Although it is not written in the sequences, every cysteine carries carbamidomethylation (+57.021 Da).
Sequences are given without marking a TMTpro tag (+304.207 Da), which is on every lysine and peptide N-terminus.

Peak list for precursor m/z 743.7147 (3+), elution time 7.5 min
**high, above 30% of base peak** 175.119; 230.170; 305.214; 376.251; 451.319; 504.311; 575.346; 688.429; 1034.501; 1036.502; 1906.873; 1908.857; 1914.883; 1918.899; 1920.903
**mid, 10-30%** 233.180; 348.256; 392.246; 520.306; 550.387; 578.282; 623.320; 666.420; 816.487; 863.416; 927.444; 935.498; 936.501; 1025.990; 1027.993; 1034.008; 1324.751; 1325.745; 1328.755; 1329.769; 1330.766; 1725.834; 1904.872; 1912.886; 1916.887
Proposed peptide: AGAEVNVLNDM[+15.9949]GDTPLHR (60%)
Peak identities: 376.251 b1 | 175.119 y1 | 504.311 b3 | 305.214 intact tag | 863.416 y15++ | 348.256 a1 | 927.444 y17++ | 1725.834 y15

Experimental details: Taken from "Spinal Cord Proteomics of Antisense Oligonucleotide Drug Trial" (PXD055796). The sample is from Homo sapiens. Sample details: run type: fraction series; material: spinal cord tissue; extract: high-pH reversed-phase peptide fraction; fraction: 05. For digestion, trypsin was used. Instrument used: Orbitrap Astral. Fragmentation used: HCD.